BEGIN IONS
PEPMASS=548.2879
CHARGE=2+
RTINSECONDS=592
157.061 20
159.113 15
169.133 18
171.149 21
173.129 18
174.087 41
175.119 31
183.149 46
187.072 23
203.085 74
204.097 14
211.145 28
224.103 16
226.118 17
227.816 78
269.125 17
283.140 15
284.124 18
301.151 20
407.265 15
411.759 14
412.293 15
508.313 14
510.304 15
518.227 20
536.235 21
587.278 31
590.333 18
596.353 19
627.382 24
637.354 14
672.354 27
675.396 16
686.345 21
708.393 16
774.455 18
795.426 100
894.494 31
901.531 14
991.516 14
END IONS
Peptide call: NSVSAETFIK
How sure: 99%
Mods: none; Chemical formula: C48H78N12O17; Calculated mass: 1094.5608 Da; Precursor error: +0.4 ppm; Matched intensity: 28%; Cleavages seen: 6 of 9; Observed mass: 1094.561 Da; Residues whose order the peaks leave open: N1-S2, F8-K10
Ions assigned: 174.09 = a2+, 283.14 = b3-H2O+, 284.12 = b3-NH3+, 301.15 = b3+, 407.27 = y3+, 508.31 = y4+, 637.35 = y5+, 708.39 = y6+, 795.43 = y7+, 894.49 = y8+

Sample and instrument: The digesting enzyme was trypsin. Note that the instrument was Orbitrap Exploris 240.